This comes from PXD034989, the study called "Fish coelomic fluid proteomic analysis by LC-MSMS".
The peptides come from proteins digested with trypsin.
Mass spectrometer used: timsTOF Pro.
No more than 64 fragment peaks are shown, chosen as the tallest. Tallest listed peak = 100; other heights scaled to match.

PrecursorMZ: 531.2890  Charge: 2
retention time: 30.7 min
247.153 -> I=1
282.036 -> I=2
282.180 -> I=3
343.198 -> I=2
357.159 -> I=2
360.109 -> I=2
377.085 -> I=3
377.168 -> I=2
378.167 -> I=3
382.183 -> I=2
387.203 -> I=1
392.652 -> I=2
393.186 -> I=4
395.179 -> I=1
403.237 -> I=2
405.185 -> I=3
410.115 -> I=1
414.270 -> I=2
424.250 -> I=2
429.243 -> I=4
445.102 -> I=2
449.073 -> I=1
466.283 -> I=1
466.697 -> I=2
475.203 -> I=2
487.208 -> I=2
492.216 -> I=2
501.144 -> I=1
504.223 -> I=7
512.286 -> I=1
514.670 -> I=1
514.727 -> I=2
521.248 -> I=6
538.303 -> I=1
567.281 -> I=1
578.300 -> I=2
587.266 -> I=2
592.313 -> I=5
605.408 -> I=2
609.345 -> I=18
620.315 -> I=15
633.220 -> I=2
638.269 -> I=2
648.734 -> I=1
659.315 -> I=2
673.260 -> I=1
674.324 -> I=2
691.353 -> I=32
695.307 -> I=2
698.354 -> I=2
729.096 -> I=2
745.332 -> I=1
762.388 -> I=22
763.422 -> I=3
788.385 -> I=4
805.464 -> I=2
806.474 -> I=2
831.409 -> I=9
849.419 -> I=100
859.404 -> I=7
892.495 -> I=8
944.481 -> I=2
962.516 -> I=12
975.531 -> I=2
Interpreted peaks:
282.18 → b3-H2O
343.20 → int LSAA
393.19 → y3
424.25 → b5-H2O
504.22 → y4-NH3
521.25 → y4
620.32 → y5
674.32 → y6-NH3
691.35 → y6
762.39 → y7
831.41 → y8-H2O
849.42 → y8
944.48 → y9-H2O
962.52 → y9
Assignment: VLSAAVQSMR
Match probability: 99%
Molecular formula: C44H80N14O14S; Theoretical neutral mass: 1060.5699 Da; Backbone bonds with an ion: 7 of 9; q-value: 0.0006; Neutral mass: 1060.563 Da; Stretches of unproven order: S8-R10